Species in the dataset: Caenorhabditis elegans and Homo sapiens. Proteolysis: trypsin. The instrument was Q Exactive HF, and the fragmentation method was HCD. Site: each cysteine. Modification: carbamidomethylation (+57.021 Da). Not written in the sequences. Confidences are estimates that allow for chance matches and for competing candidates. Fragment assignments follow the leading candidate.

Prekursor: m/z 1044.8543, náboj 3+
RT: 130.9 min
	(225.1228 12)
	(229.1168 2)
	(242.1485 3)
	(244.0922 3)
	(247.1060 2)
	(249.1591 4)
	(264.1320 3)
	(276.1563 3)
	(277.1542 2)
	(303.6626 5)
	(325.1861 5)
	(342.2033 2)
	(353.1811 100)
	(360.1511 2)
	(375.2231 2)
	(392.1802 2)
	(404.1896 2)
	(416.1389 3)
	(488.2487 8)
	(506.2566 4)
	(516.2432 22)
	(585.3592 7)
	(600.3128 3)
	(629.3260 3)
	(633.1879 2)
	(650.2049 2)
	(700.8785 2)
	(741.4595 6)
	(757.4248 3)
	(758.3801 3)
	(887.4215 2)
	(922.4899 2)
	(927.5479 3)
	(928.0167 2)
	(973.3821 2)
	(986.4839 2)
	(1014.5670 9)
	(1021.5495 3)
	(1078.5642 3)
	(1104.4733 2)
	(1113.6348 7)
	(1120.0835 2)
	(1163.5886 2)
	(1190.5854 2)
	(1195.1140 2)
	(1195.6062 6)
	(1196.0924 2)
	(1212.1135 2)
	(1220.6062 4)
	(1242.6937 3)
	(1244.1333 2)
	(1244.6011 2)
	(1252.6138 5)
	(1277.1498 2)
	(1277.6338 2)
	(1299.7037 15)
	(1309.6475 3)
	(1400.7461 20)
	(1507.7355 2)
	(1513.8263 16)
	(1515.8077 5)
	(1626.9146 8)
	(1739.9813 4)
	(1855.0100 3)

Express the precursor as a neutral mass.
3131.541 Da [(m/z − 1.00728) × 3].

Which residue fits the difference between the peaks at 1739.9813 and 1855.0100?
That is a gap of 115.0287, so it matches aspartate (D) (residue mass 115.0269).

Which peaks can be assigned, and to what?
353.1811 b(3), 516.2432 b(4), 1400.7461 y(12), 1513.8263 y(13), 1299.7037 y(11), 225.1228 b(2), 1014.5670 y(8), 488.2487 a(4), 1626.9146 y(14), 1113.6348 y(9), 585.3592 y(5), 741.4595 y(6), 1195.6062 y(21)²⁺ isotope, 325.1861 a(3), 1252.6138 y(22)²⁺, 249.1591 internal YL-CO, 1739.9813 y(15), 242.1485 internal IQ, 629.3260 b(5), 1242.6937 y(10), 1855.0100 y(16), 757.4248 y(13)²⁺, 927.5479 y(7), 416.1389 internal NGED, 276.1563 y(2), 1195.1140 y(21)²⁺, 229.1168 internal LD, 375.2231 y(3), 392.1802 internal YLD, 277.1542 internal YL, 342.2033 internal DLL, 700.8785 y(12)²⁺, 928.0167 y(16)²⁺

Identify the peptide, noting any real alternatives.
1. [-17.0265]-QIQYLDSM[+15.9949]NGEDLLLTGEVSWRPLVEK, 0.99